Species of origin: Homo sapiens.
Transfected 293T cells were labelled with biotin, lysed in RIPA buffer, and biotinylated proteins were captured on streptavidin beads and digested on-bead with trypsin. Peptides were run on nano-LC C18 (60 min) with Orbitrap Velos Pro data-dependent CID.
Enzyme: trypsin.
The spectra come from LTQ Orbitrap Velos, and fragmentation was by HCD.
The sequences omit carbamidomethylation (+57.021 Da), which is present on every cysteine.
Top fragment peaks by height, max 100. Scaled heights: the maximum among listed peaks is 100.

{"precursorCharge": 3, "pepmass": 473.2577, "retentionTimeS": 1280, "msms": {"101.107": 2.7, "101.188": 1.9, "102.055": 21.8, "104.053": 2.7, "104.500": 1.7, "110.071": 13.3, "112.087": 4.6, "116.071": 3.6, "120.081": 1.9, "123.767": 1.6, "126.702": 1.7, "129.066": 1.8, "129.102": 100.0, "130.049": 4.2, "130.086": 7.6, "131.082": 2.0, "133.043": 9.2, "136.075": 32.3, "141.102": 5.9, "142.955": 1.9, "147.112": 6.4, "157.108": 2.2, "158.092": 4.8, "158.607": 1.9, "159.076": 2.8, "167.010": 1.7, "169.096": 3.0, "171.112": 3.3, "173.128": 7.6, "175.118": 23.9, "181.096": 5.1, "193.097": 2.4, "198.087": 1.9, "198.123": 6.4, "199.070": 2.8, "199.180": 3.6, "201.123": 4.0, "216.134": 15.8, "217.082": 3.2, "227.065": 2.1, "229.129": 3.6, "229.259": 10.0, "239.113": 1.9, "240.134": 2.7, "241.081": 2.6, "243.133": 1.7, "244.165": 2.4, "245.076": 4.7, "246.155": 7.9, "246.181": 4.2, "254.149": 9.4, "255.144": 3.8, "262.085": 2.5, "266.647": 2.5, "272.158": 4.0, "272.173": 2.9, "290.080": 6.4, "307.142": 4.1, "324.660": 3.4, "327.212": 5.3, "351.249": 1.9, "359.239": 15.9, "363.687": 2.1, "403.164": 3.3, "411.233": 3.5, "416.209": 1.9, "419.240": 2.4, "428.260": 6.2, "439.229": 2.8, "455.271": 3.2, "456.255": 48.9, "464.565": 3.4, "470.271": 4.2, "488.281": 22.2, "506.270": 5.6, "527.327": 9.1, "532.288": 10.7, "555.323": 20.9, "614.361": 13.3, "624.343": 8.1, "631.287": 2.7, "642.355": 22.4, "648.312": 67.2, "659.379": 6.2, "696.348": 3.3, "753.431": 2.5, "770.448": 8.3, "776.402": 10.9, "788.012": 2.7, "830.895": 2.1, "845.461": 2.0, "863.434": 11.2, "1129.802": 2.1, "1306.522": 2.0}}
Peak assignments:
175.118 y1
246.155 y2
359.239 y3
488.281 y4
648.312 y5
324.660 y5²⁺
776.402 y6
863.434 y7
327.212 b3
456.255 b4
555.323 b5
642.355 b6
770.448 b7
157.108 y1-H2O
158.092 y1-NH3
229.129 y2-NH3
470.271 y4-H2O
631.287 y5-NH3
439.229 b4-NH3
624.343 b6-H2O
428.260 a4
527.327 a5
614.361 a6
403.164 internal CEI
101.107 immonium K
102.055 immonium E
112.087 immonium R-NH3
133.043 immonium C(cam)
Candidate: RGLEVSKCEIAR
Conf.: 99%
Elemental formula: C58H104N20O19S | Intensity explained: 49% | Bond coverage: 9 of 11 | Source protein: Coronin-1B (CORO1B, Q9BR76) | Position in protein: 325-336 | Protein's organism: Homo sapiens | Observed mass: 1416.751 Da | Residues whose order the peaks leave open: R1-L3